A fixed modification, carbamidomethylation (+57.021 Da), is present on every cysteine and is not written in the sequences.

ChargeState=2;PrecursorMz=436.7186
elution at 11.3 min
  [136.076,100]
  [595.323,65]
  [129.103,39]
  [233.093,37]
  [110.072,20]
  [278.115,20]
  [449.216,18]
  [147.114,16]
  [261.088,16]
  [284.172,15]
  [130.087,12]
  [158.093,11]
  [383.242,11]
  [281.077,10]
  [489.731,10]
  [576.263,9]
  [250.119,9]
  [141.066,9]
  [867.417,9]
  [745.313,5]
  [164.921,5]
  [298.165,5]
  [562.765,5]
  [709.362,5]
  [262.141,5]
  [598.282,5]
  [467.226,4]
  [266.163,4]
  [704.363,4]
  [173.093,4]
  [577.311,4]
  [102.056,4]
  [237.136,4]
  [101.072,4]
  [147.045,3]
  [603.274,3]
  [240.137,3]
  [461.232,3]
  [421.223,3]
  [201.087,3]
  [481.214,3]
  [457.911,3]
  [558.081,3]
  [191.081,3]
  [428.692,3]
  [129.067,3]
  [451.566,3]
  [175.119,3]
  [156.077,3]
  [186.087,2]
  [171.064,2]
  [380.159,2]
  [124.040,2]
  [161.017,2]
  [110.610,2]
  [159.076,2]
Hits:
- YNPDVHK 0.99
Mods: none
Molecular formula: C39H57N11O12
Precursor error: +4.4 ppm
Matched intensity: 65%
Bonds covered: 5 of 6
From protein: Zinc finger protein 217 (ZNF217, O75362)
Protein positions: 735-741
Taxon: Homo sapiens
Interpreted peaks: {"imm H": 110.072, "y1-H2O": 129.103, "y1-NH3": 130.087, "imm Y": 136.076, "y1": 147.114, "VH internal": 237.136, "a2": 250.119, "b2-NH3": 261.088, "y2-H2O": 266.163, "b2": 278.115, "y2": 284.172, "y5 2+": 298.165, "y3": 383.242, "PDVH internal": 449.216, "y5-H2O": 577.311, "y5": 595.323, "y6": 709.362}

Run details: The sample originates from Homo sapiens. Proteins were proteolysed with trypsin. Fragmentation was carried out by HCD.